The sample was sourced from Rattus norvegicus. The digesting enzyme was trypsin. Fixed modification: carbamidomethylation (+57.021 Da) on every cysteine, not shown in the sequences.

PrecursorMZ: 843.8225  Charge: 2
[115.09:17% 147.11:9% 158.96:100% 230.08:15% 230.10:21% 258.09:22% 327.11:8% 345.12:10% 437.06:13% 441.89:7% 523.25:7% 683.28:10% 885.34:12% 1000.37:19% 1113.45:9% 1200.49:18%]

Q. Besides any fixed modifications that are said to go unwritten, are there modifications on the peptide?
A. The answer is no.

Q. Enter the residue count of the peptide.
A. Residues: 15.

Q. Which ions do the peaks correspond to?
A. 147.11 is y1, 523.25 is y5, 683.28 is y6, 885.34 is y8, 1000.37 is y9, 1113.45 is y10, 1200.49 is y11, 230.08 is b2, 327.11 is internal PCS-18, 345.12 is internal PCS

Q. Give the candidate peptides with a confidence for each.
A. DNPCSIDSDCSGTMK
Posterior probability: 0.99

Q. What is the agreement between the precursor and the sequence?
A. A theoretical m/z of 843.8238 puts the error at -1.6 ppm.

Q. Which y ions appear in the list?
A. y1, y5, y6, y8, y9, y10 and y11.

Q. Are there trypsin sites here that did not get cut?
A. Count: 0.

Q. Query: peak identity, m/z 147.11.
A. m/z 147.11 is labelled y1, which refers to the last residue (K), charge 1+.